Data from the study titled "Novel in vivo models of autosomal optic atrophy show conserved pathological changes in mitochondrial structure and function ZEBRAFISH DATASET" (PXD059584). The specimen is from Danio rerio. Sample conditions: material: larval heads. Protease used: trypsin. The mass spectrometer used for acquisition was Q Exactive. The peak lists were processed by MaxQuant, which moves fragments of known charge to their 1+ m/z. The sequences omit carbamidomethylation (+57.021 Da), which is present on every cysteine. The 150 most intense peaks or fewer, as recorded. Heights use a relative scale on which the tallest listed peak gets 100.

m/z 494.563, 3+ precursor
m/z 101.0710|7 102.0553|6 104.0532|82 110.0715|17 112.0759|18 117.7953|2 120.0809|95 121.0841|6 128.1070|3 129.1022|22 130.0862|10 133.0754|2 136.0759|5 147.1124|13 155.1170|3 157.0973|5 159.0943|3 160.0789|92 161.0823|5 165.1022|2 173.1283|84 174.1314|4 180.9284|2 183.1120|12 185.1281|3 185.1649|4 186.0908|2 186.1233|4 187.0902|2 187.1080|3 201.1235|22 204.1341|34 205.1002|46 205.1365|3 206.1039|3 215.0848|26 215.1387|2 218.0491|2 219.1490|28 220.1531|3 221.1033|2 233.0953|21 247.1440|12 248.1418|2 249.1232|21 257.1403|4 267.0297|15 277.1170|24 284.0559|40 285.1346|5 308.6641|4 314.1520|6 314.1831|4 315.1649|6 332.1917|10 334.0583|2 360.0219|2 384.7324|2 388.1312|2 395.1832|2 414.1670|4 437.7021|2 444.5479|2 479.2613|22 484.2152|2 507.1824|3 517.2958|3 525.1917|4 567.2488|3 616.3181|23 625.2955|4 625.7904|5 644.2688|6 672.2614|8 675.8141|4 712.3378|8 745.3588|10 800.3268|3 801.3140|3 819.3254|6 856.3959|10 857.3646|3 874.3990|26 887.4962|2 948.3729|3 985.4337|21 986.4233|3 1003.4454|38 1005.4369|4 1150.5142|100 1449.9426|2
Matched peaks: 147.1124 y(1) +K | 204.1341 y(2) +G | 332.1917 y(3) +Q | 479.2613 y(4) +F | 616.3181 y(5) +H | 308.6641 y(5)²⁺ | 745.3588 y(6) +E | 874.3990 y(7) +E | 437.7021 y(7)²⁺ | 1003.4454 y(8) +E | 1150.5142 y(9) +F | 625.2955 y(10)²⁺ +V | 675.8141 y(11)²⁺ +T | 233.0953 b(2) +MT | 129.1022 y(1)-H2O | 130.0862 y(1)-NH3 | 186.1233 y(2)-H2O | 187.1080 y(2)-NH3 | 314.1831 y(3)-H2O | 315.1649 y(3)-NH3 | 856.3959 y(7)-H2O | 985.4337 y(8)-H2O | 986.4233 y(8)-NH3 | 567.2488 y(9)-NH3²⁺ | 215.0848 b(2)-H2O | 314.1520 b(3)-H2O | 205.1002 a(2) | 173.1283 TV-CO internal | 183.1120 TV-H2O internal | 201.1235 TV internal | 219.1490 VF-CO internal | 247.1440 VF internal | 249.1232 FE-CO internal | 257.1403 HF-CO internal | 277.1170 FE internal | 285.1346 HF internal | 388.1312 EEE internal | 525.1917 EEEH internal | 101.0710 imm Q | 102.0553 imm E | 104.0532 imm M | 110.0715 imm H | 120.0809 imm F | 121.0841 imm F iso1 | 174.1314 TV-CO internal iso1 | 205.1365 y(2) iso1 | 206.1039 a(2) iso1 | 220.1531 VF-CO internal iso1
Possible peptides:
- MTVFEEEHFQGK, 0.99
PTMs: none | Chemical formula: C66H96N16O21S | Calculated mass: 1480.6657 Da | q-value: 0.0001 | Protein match: Beta-crystallin A2 (cryba2b, Q45FX9) | Organism: Danio rerio | Measured neutral mass: 1480.667 Da | Order not fixed by the main ion series: none